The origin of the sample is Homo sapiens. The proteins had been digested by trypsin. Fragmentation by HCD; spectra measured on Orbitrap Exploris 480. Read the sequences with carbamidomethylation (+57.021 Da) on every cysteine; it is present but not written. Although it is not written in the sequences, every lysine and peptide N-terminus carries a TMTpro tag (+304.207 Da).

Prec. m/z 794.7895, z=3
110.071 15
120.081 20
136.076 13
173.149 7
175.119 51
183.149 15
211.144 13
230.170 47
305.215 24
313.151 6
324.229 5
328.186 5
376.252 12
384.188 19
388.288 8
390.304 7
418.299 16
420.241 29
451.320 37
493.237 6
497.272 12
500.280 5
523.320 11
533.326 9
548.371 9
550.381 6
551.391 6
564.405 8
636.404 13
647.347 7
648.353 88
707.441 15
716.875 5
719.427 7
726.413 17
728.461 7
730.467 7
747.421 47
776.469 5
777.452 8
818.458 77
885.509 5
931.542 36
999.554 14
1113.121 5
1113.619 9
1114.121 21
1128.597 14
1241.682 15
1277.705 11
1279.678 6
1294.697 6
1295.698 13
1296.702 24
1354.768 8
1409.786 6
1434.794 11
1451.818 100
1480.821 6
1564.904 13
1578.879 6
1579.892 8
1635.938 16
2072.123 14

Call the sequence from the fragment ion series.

In neutral form, the 3+ precursor at m/z 794.7895 has a mass of 2381.347 Da.

y ions in order from the C-terminus, measured from water plus a proton (19.018):
y1 175.119: +156.101 = R
y(n) 885.509: +710.390 = a gap that this step does not resolve
y(n) 999.554: +114.045 = N
y(n) 1128.597: +129.043 = E
y(n) 1241.682: +113.085 = L/I
y(n) 1354.768: +113.086 = L/I
y(n) 1451.818: +97.050 = P
y(n) 1564.904: +113.086 = L/I
y(n) 1635.938: +71.034 = A
MH+ - last y ion: 746.42 = a gap that this step does not resolve

b ions: N-terminus first, starting mass one proton (1.007):
b1 420.241: +419.234 = D with the terminal +304.21
b2 533.326: +113.085 = L/I
b3 648.353: +115.027 = D
b4 747.421: +99.068 = V
b5 818.458: +71.037 = A
b6 931.542: +113.084 = L/I

The steps fix DLDVALPLLEN[710.390]R, where a mass stands for residues that they leave open. Each L may be isoleucine.

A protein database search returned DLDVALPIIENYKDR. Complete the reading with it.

YK[TMTpro]D accounts for the 710.390 gap (calc. 710.392).
Peptide mass: 2381.345 Da (calculated).

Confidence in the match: almost certain, 99%
Fragment ions:
136.076,imm. Y
175.119,y1
183.149,internal-LP-CO
211.144,internal-LP
305.215,tag ion
324.229,internal-LPI
328.186,internal-LDV
420.241,b1
500.280,y5²⁺
533.326,b2
648.353,b3
719.427,a4
726.413,y9²⁺
747.421,b4
818.458,b5
885.509,y4
931.542,b6
999.554,y5
1128.597,y6
1241.682,y7
1354.768,y8
1434.794,y9-NH3
1451.818,y9
1480.821,b11-NH3
1564.904,y10
1635.938,y11